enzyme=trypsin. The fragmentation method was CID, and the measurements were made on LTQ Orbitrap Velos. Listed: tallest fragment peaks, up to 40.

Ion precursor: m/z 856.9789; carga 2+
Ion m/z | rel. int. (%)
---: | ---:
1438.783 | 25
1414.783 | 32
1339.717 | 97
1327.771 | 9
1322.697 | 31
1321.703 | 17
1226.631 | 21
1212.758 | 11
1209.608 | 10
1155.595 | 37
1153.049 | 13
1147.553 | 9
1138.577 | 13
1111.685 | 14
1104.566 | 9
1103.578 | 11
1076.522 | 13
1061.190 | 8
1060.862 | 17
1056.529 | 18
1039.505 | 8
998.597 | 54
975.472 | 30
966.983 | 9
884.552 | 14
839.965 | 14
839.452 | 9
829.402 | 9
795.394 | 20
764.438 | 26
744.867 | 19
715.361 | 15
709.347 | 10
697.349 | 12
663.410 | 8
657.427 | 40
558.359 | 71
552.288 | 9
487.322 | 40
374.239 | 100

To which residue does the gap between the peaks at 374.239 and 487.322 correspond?
Gap: 113.083 | Match: leucine or isoleucine (L/I) | Residue mass: 113.084

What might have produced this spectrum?
1) NALSDTINNIVAIVQK 99%

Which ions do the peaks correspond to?
y3 374.239 | y4 487.322 | y5 558.359 | y6 657.427 | y8 884.552 | y9 998.597 | y10 1111.685 | y13 1414.783 | y14(2+) 764.438 | b7 715.361 | b8 829.402 | b10 1056.529 | b11 1155.595 | b12 1226.631 | b13 1339.717 | b14 1438.783 | b7-18 697.349 | b10-17 1039.505 | b11-17 1138.577 | b12-17 1209.608 | b13-18 1321.703 | b13-17 1322.697

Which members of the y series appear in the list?
y3, y4, y5, y6, y8, y9, y10, y13 and y14.

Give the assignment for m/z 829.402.
Ion: b8. m/z: 829.402. Corresponds to the first 8 residues (NALSDTIN), charge 1+.